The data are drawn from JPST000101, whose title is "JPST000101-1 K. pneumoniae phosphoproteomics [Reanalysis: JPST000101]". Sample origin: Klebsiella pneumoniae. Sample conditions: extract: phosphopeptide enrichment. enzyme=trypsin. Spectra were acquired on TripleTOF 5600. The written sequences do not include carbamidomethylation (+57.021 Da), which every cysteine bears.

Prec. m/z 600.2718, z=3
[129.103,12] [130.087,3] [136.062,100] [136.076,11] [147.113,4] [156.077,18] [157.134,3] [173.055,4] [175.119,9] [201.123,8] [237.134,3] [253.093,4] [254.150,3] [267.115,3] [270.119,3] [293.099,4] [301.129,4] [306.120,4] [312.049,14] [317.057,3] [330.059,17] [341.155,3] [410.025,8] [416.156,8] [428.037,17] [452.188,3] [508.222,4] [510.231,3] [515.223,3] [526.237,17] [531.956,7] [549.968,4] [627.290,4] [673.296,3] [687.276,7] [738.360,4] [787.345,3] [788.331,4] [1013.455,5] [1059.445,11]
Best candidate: DGVDYHVSADLTGQANH
Match probability: 0.99
Modifications: none
Elemental formula: C75H111N23O29
Mass error: +1.0 ppm
Measured neutral mass: 1797.794 Da
Cleavage: one end was not made by the enzyme
What each peak is:
[129.103,12] [?] [130.087,3] [?] [136.062,100] [?] [136.076,11] [Imm-Y] [147.113,4] [?] [156.077,18] [y1] [157.134,3] [?] [173.055,4] [b2] [175.119,9] [?] [201.123,8] [?] [237.134,3] [?] [253.093,4] [y2-NH3] [254.150,3] [?] [267.115,3] [?] [270.119,3] [y2] [293.099,4] [?] [301.129,4] [?] [306.120,4] [?] [312.049,14] [?] [317.057,3] [?] [330.059,17] [?] [341.155,3] [y3] [410.025,8] [?] [416.156,8] [int(DYH)] [428.037,17] [?] [452.188,3] [y4-NH3] [508.222,4] [?] [510.231,3] [?] [515.223,3] [int(VDYH)] [526.237,17] [y5] [531.956,7] [?] [549.968,4] [?] [627.290,4] [y6] [673.296,3] [?] [687.276,7] [b6] [738.360,4] [?] [787.345,3] [?] [788.331,4] [?] [1013.455,5] [y10] [1059.445,11] [b10]